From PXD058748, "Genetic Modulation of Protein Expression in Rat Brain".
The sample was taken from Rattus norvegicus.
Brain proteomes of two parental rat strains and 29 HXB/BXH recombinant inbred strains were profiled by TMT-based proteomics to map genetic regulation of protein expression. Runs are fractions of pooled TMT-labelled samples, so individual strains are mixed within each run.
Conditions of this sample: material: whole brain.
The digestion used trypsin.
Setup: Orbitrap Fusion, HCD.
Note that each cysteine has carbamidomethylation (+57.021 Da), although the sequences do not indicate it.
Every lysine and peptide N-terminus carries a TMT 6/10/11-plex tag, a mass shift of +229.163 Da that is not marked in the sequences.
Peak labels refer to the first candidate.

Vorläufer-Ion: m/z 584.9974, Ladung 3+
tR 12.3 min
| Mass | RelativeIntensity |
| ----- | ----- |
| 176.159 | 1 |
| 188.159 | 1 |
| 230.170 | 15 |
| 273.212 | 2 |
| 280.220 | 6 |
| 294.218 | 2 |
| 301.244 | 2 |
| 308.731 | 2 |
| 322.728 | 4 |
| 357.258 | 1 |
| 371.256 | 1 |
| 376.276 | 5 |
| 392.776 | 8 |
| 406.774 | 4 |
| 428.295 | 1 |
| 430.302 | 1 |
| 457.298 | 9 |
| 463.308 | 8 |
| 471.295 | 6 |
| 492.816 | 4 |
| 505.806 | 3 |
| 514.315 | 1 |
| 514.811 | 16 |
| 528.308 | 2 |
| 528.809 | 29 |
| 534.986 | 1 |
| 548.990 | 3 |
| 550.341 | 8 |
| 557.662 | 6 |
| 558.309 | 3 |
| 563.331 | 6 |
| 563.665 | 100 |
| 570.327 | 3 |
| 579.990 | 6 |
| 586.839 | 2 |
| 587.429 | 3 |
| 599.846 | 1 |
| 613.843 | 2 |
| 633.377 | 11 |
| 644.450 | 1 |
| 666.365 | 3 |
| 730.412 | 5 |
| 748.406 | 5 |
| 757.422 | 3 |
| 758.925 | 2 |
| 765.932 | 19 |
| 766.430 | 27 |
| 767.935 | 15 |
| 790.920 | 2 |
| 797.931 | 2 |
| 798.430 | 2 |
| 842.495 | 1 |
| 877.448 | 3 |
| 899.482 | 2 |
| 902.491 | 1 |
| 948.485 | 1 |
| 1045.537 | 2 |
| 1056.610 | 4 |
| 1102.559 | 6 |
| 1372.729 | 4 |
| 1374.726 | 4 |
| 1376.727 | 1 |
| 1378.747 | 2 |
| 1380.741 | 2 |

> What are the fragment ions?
{"376.276": "y1 +K", "463.308": "y2 +S", "550.341": "y3 +S", "587.429": "b1 +K", "294.218": "b1(2+)", "644.450": "b2 +G", "322.728": "b2(2+)", "371.256": "b3(2+) +P", "406.774": "b4(2+) +A", "471.295": "b5(2+) +E", "1056.610": "b6 +D", "528.809": "b6(2+)", "633.377": "y4-64", "748.406": "y5-64", "877.448": "y6-64", "948.485": "y7-64", "1045.537": "y8-64", "1102.559": "y9-64", "563.665": "parent-64(3+)", "230.170": "tag ion"}

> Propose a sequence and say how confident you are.
#1 KGPAEDM[+15.9949]SSK (0.99)